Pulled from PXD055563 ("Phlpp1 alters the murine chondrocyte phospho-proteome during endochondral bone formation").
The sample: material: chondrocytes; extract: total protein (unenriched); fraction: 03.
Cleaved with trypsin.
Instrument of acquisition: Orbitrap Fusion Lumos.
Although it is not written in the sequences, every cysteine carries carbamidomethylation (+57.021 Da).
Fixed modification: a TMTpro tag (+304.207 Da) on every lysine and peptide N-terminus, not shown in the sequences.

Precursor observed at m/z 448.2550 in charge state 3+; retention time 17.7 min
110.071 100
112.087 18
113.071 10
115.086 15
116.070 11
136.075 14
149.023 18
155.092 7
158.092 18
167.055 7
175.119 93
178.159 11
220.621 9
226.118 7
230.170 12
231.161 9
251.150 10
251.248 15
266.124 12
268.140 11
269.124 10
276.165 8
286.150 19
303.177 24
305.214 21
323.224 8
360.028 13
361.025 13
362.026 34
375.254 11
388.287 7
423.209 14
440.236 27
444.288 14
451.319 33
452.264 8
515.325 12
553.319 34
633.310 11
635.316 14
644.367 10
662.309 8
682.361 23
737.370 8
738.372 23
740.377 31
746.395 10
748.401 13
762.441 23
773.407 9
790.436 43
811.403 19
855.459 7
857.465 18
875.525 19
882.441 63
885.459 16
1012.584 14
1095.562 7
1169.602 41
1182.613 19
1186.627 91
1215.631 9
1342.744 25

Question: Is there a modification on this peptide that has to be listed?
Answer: Modifications to report: none.

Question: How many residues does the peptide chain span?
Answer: The peptide is 8 residues long.

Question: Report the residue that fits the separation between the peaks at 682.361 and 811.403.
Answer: A residue mass of 129.043, that of glutamate (E), matches the observed gap of 129.042.

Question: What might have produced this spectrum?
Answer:
  RAEELHQR - high, 99%

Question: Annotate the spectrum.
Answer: y1 (175.119); y2 (303.177); y3 (440.236); y3 2+ (220.621); y4 (553.319); y5 (682.361); y6 (811.403); y7 (882.441); b1 2+ (231.161); b4 (790.436); b5 2+ (452.264); y1-NH3 (158.092); y2-NH3 (286.150); y3-NH3 (423.209); b2-NH3 (515.325); b3-NH3 (644.367); b4-NH3 (773.407); a4 (762.441); precursor (1342.744); int(LH) (251.150); int(HQ) (266.124); imm(H) (110.071); imm(R-NH3) (112.087); cleaved tag (305.214)

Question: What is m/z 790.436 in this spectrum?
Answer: The ion observed at m/z 790.436 is b4. It represents the first 4 residues (RAEE), charge 1+.

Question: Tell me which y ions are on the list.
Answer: y1, y2, y3, y4, y5, y6 and y7.

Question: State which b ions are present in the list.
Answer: b1, b4 and b5.

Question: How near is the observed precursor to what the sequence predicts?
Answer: The mass error is -0.5 ppm, as the calculated m/z is 448.2552.